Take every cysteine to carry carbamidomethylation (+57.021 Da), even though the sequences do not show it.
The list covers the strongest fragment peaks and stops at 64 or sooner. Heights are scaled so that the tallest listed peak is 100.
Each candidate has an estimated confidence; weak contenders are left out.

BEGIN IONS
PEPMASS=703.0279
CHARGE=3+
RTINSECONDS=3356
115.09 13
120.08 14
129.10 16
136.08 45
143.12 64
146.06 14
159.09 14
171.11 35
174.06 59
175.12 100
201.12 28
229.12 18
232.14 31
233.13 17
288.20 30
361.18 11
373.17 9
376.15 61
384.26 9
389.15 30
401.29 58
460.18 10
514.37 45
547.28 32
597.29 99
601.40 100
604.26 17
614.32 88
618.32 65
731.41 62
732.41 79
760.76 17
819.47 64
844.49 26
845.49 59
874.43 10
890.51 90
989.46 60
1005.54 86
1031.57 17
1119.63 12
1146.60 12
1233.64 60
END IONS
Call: KLEENPYDLDAW(diox)SILIR
Confidence in the match: 0.90
Alternative assignments: -
Molecular formula: C95H147N23O31; Theoretical neutral mass: 2106.0633 Da; Precursor mass error: -0.7 ppm; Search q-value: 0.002; Measured neutral mass: 2106.062 Da
Peak annotations: y1 at 175.12, y2 at 288.20, y3 at 401.29, y4 at 514.37, y5 at 601.40, y6 at 819.47, y7 at 890.51, y8 at 1005.54, y10 at 1233.64, b5 at 614.32, b7 at 874.43, b8 at 989.46, y3-NH3 at 384.26, b5-NH3 at 597.29, int SI at 201.12, int DL at 229.12, int PYD at 376.15, int PYDLD at 604.26, Y immonium at 136.08, W immonium at 159.09

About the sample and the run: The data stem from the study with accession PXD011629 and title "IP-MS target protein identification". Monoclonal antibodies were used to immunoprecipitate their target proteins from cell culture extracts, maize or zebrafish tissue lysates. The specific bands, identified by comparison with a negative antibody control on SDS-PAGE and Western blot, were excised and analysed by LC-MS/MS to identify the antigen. Recorded for this sample: material: SDS-PAGE gel band of immunoprecipitate; treatment: immunoprecipitation with monoclonal antibody; extract: antibody pull-down, in-gel digest. The proteins were cleaved with trypsin. These are HCD spectra.